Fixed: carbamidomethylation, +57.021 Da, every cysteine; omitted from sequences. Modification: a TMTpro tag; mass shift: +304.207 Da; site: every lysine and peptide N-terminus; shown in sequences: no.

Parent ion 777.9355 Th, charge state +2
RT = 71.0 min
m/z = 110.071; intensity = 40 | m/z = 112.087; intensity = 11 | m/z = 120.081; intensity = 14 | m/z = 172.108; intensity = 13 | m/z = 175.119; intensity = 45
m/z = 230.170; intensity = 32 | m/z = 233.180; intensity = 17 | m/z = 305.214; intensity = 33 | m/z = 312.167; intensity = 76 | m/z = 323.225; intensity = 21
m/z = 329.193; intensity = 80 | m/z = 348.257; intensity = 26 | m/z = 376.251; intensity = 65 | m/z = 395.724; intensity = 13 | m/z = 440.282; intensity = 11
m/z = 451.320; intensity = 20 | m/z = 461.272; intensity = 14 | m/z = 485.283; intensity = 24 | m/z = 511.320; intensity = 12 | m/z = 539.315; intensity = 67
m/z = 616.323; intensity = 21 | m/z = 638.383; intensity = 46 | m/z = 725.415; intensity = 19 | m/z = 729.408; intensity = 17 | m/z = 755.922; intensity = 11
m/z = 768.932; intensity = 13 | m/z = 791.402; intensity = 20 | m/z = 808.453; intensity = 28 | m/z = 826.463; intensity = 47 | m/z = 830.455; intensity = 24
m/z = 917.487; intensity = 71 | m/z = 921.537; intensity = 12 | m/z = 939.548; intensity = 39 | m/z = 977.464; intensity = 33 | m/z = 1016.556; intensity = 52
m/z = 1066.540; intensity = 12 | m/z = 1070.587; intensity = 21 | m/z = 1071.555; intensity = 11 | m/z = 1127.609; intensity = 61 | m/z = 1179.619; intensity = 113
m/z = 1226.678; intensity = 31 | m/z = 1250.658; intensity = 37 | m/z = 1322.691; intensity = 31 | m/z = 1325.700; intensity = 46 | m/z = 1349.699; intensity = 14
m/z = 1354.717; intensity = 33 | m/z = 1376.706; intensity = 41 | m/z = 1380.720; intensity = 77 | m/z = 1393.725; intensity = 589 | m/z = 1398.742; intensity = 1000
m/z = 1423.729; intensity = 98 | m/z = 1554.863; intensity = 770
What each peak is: y1 +R (175.119), y3 +PG (329.193), y5 +GV (485.283), y6 +M (616.323), y7 +L (729.408), y8 +T (830.455), y9 +S (917.487), y10 +V (1016.556), y11 +Y (1179.619), b1 +A (376.251), b2 +Y (539.315), b3 +V (638.383), b4 +S (725.415), b5 +T (826.463), b6 +L (939.548), b7 +M (1070.587), b8 +G (1127.609), b9 +V (1226.678), y3-NH3 (312.167), b5-H2O (808.453), b6-H2O (921.537), a1 (348.257), a2 (511.320), parent-H2O^2+ (768.932), parent (1554.863), immonium R-NH3 (112.087), whole tag (305.214)
Proposed sequence: AYVSTLMGVPGR - 99%
Modified residues: only the fixed ones; Chemical formula: C63[13C]7H116N16[15N]2O19S; Theoretical neutral mass: 1553.8560 Da; Precursor error: +0.3 ppm; Matched intensity: 45%; Cleavages seen: 10 of 11; Neutral mass: 1553.856 Da

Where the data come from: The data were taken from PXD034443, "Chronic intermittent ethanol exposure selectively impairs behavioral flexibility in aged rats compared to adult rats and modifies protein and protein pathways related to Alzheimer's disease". Sample organism: Rattus norvegicus. Recorded for this sample: material: hippocampus; time: young adult (8 weeks old at start); tmt mix: ethanol gavage and water gavage rats; fraction: 18. Proteolytic enzyme: trypsin. Source instrument: Q Exactive HF.